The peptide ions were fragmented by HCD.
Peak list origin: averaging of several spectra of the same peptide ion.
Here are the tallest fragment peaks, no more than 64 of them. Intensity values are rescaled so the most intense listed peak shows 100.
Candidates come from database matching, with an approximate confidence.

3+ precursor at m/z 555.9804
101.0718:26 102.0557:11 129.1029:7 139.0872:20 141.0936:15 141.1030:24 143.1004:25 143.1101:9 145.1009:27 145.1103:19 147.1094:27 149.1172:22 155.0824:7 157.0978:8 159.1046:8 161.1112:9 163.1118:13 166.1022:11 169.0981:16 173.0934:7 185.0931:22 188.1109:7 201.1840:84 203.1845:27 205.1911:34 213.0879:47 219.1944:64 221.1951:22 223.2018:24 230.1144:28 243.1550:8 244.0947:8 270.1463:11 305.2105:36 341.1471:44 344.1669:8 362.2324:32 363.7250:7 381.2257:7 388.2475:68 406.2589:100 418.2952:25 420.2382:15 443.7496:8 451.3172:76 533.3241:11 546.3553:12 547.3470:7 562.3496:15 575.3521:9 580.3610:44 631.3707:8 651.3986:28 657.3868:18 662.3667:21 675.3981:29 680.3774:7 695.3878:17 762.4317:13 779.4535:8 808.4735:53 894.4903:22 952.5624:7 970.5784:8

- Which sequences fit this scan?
  [iTRAQ8plex]-TPATPDQAEK[iTRAQ8plex] (confidence 99%)

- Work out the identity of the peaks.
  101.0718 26 Q immonium
102.0557 11 E immonium
129.1029 7 n/a
139.0872 20 n/a
141.0936 15 n/a
141.1030 24 n/a
143.1004 25 n/a
143.1101 9 n/a
145.1009 27 n/a
145.1103 19 n/a
147.1094 27 n/a
149.1172 22 n/a
155.0824 7 n/a
157.0978 8 n/a
159.1046 8 n/a
161.1112 9 n/a
163.1118 13 n/a
166.1022 11 n/a
169.0981 16 n/a
173.0934 7 n/a
185.0931 22 n/a
188.1109 7 n/a
201.1840 84 n/a
203.1845 27 n/a
205.1911 34 n/a
213.0879 47 n/a
219.1944 64 n/a
221.1951 22 n/a
223.2018 24 n/a
230.1144 28 n/a
243.1550 8 n/a
244.0947 8 n/a
270.1463 11 int(PAT)
305.2105 36 intact tag
341.1471 44 int(PDQ)
344.1669 8 n/a
362.2324 32 n/a
363.7250 7 n/a
381.2257 7 y4-H2O 2+
388.2475 68 n/a
406.2589 100 b1
418.2952 25 n/a
420.2382 15 n/a
443.7496 8 n/a
451.3172 76 y1
533.3241 11 n/a
546.3553 12 a3
547.3470 7 n/a
562.3496 15 y2-H2O
575.3521 9 n/a
580.3610 44 y2
631.3707 8 n/a
651.3986 28 y3
657.3868 18 b4-H2O
662.3667 21 n/a
675.3981 29 b4
680.3774 7 n/a
695.3878 17 n/a
762.4317 13 y4-NH3
779.4535 8 y4
808.4735 53 n/a
894.4903 22 y5
952.5624 7 n/a
970.5784 8 n/a

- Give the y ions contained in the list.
  y1, y2, y3, y4 and y5.